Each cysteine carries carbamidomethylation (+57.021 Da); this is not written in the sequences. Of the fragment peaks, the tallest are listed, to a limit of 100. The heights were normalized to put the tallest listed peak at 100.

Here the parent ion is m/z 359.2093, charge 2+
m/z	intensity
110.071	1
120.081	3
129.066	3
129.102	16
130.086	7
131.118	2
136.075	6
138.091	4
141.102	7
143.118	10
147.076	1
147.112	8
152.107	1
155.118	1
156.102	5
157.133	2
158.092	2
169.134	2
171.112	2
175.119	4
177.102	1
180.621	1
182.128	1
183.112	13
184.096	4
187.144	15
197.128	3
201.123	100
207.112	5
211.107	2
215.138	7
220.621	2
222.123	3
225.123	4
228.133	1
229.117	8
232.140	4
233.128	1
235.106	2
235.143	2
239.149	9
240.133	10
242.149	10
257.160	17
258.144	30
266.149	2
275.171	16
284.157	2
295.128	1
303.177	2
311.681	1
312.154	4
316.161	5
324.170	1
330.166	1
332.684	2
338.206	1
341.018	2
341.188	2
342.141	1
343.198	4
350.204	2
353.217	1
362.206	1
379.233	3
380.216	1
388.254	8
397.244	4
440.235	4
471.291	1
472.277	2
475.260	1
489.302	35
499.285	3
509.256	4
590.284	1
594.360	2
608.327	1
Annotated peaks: 201.12 is a2; 489.30 is y4; 258.14 is y2-17; 257.16 is y2-18; 275.17 is y2; 129.10 is y1-18; 187.14 is int LT-28; 242.15 is int IQ; 229.12 is b2; 147.11 is y1; 388.25 is y3; 215.14 is int LT; 130.09 is y1-17; 312.15 is b3-18; 343.20 is int TIQ; 197.13 is int LT-18; 211.11 is b2-18; 350.20 is precursor-18(2+); 472.28 is y4-17; 330.17 is b3; 471.29 is y4-18
ID: DLTIQK
Posterior probability: 90%
Calculated mass: 716.4069 Da
Mass error: -3.9 ppm
Matched intensity: 64%
Cleavages seen: 4 of 5
Source protein: Aspartate--tRNA ligase, cytoplasmic (DARS1, P14868)
Location: 50-55

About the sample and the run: Species: Homo sapiens. Enzyme used for proteolysis: trypsin. How were the ions fragmented? By HCD.